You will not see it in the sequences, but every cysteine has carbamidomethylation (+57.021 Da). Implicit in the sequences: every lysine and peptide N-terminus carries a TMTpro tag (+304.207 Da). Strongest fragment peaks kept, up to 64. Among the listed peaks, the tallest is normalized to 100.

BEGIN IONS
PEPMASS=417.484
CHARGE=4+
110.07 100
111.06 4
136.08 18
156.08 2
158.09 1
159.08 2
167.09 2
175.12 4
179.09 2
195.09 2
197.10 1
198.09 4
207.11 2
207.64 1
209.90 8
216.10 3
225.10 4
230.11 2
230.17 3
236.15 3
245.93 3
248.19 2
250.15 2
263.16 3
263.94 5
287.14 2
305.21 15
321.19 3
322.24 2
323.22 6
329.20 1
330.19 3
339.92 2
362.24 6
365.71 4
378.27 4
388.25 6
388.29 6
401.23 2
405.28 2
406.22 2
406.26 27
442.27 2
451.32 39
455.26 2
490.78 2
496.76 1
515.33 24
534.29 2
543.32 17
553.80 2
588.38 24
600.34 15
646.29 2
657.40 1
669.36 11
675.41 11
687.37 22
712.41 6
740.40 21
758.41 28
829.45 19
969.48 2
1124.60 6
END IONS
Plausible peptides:
1. THGSAAYSHK (confident, 99%)
Mods: only the fixed ones; Calculated mass: 1665.9084 Da; Share of listed intensity explained: 82%; Source protein: Myomesin-1-like (LOC103061972, A0A9F2QWU4); Protein positions: 41-50; Organism: Python bivittatus; Observed mass: 1665.907 Da; Stretches of unproven order: none
Peak identities: immonium H at 110.07; y1 at 451.32; b5 at 758.41; b1 at 406.26; y2 at 588.38; a2 at 515.33; b4 at 687.37; b5-18 at 740.40; b6 at 829.45; immonium Y at 136.08; b2 at 543.32; cleaved tag at 305.21; b3 at 600.34; b4-18 at 669.36; y3 at 675.41; y8 at 1124.60; a1 at 378.27; internal-GSA-18 at 198.09; internal-SH at 225.10; b2-18^2 at 263.16; internal-GSA at 216.10; internal-GSAA at 287.14; y7^2 at 534.29; b6-18^2 at 406.22; internal-SA at 159.08; y5^2 at 455.26; internal-HG-28 at 167.09; y8-18^2 at 553.80; y6^2 at 490.78; internal-HG at 195.09; internal-SAA at 230.11; internal-SH-28 at 197.10; y3-18^2 at 329.20; b7^2 at 496.76; y3-18 at 657.40

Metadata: Species sampled: Python bivittatus. Recorded for this sample: material: heart ventricle tissue; mixed: pooled feeding timepoints (TMT multiplex). The proteins were cleaved with trypsin. MS instrument: Q Exactive HF-X. Charge deconvolution was applied to those fragments whose charge was readable.